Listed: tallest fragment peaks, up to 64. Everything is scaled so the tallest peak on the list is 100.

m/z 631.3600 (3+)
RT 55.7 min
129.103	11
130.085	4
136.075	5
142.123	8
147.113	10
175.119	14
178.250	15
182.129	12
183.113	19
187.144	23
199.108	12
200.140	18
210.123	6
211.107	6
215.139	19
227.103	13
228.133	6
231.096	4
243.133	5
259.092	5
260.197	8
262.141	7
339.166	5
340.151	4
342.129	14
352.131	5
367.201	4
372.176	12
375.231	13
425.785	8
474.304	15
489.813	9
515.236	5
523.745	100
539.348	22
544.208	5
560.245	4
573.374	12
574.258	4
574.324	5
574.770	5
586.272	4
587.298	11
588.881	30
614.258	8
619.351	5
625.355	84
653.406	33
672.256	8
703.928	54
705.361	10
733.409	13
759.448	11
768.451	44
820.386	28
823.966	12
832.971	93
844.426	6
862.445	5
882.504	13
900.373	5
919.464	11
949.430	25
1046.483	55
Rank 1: QVEETEVVQPLRPVLR (99%)
Bonds covered: 10 of 15; Precursor neutral mass: 1891.058 Da
Fragment ions: 175.119 = y(1) | 425.785 = y(7)++ | 489.813 = y(8)++ | 539.348 = y(9)++ | 588.881 = y(10)++ | 653.406 = y(11)++ | 703.928 = y(12)++ | 768.451 = y(13)++ | 832.971 = y(14)++ | 882.504 = y(15)++ | 228.133 = b(2) | 759.448 = y(13)-H2O++ | 823.966 = y(14)-H2O++ | 210.123 = b(2)-H2O | 211.107 = b(2)-NH3 | 339.166 = b(3)-H2O | 340.151 = b(3)-NH3 | 200.140 = a(2) | 625.355 = p-H2O+++ | 231.096 = internal-ET | 259.092 = internal-EE

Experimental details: Sample: Moorella thermoacetica ATCC 39073. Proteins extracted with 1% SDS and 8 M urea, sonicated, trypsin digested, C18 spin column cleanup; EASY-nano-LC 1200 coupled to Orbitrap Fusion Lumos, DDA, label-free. Sample conditions: strain: ATCC 39073. The sample was digested using trypsin. Precursors were fragmented using HCD; instrument: Orbitrap Fusion Lumos.